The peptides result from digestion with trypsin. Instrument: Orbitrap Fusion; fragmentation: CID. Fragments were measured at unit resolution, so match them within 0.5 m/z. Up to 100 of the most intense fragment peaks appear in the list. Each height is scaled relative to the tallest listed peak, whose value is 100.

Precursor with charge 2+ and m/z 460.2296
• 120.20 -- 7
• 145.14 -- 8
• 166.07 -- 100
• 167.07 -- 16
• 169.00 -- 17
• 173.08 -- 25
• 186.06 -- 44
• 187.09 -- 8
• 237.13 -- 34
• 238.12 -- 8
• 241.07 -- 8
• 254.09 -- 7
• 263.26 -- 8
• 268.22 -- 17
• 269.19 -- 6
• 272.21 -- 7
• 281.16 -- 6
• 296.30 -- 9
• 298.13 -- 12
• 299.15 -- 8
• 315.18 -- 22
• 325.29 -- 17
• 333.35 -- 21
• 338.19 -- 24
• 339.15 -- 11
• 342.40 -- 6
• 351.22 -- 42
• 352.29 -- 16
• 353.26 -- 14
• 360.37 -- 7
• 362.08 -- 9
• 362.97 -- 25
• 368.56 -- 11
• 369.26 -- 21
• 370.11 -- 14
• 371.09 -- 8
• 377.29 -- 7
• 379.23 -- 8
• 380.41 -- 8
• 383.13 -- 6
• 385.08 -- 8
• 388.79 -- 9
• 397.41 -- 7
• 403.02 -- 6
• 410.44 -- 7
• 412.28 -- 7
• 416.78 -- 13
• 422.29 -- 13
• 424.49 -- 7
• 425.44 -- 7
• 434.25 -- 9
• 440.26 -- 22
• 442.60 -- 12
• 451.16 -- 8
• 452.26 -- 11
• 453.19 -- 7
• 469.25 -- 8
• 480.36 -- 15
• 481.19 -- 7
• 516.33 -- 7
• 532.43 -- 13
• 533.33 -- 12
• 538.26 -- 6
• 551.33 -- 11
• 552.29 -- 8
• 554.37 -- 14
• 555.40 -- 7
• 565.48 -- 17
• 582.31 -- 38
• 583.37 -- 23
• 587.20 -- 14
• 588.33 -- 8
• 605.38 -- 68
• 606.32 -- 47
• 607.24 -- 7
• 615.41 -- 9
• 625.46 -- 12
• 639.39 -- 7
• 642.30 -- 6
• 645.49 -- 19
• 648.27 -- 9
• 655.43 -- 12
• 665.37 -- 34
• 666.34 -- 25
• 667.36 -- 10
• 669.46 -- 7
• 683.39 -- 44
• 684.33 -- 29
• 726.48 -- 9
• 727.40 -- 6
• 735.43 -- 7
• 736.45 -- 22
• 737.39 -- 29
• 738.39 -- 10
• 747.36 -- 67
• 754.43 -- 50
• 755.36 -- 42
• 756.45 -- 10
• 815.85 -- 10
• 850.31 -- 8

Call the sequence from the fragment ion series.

The neutral mass calculated from the precursor m/z 460.2296 and charge 2+ is 918.445 Da.

The y-ion series, read from the C-terminus, with a start of 19.018 (water plus a proton):
y1 166.07: +147.05 = F
y2 237.13: +71.06 = A
y3 338.19: +101.06 = T
y? 605.38: +267.19 = a gap that this step does not resolve
What is left from the last y ion to MH+: 314.07 = a gap (could be K/Q + W, in either order)

b-ion series, N-terminus onward, starting at 1.007 (a proton):
b2 186.06: +185.05 = a gap (could be A + N, or G + K/Q, in either order)
b3 315.18: +129.12 = E
b4 412.28: +97.10 = P
b5 469.25: +56.97 = G
b6 582.31: +113.06 = L/I
b7 683.39: +101.08 = T
b8 754.43: +71.04 = A
What is left from the last b ion to MH+ less water: 147.01 = F

Combined: [185.05 Da]EPGLTAF. These steps give only the mass of each gap. L stands for leucine or isoleucine, which have the same mass.

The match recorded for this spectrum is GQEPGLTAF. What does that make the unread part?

Gap 185.05 -> GQ (185.080)
Its calculated mass is 918.445 Da, and the precursor gives 918.445.

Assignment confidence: 0.99
Annotated peaks: 120.20: F immonium, 166.07: y1, 169.00: b2-NH3, 186.06: b2, 237.13: y2, 298.13: b3-NH3, 315.18: b3, 338.19: y3, 412.28: b4, 469.25: b5, 582.31: b6, 605.38: y6, 665.37: b7-H2O, 683.39: b7, 736.45: b8-H2O, 737.39: b8-NH3, 738.39: b8-NH3 isotope, 754.43: b8